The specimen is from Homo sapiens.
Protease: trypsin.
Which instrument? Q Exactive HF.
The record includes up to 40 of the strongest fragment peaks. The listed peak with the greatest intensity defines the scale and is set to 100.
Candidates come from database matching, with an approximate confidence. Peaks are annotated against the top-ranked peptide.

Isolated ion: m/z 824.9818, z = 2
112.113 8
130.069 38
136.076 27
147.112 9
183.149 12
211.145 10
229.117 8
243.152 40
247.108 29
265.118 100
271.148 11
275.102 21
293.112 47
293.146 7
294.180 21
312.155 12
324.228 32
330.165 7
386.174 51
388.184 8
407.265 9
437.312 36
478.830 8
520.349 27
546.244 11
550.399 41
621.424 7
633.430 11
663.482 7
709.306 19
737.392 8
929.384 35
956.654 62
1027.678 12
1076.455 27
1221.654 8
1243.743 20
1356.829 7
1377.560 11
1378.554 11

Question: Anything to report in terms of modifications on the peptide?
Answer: Nope.

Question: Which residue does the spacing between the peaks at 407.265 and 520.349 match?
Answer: The gap is 113.084, which matches leucine or isoleucine (L/I), residue mass 113.084.

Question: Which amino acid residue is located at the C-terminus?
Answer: Lysine, written K.

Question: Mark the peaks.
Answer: 147.11: y1, 294.18: y2, 407.27: y3, 520.35: y4, 633.43: y5, 956.65: y8, 478.83: y8(2+), 1027.68: y9, 1243.74: y11, 1356.83: y12, 293.11: b2, 275.10: b2-H2O, 388.18: b3-H2O, 265.12: a2, 183.15: int. PI-CO, 211.15: int. PI, 229.12: int. LD, 312.16: int. LDT-H2O, 324.23: int. PIL, 330.17: int. LDT, 437.31: int. PILI, 663.48: int. PILILI, 136.08: Y immonium

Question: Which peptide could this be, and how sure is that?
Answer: EYLDTAPILILIFK (prob. 99%)

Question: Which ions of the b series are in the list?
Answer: b2.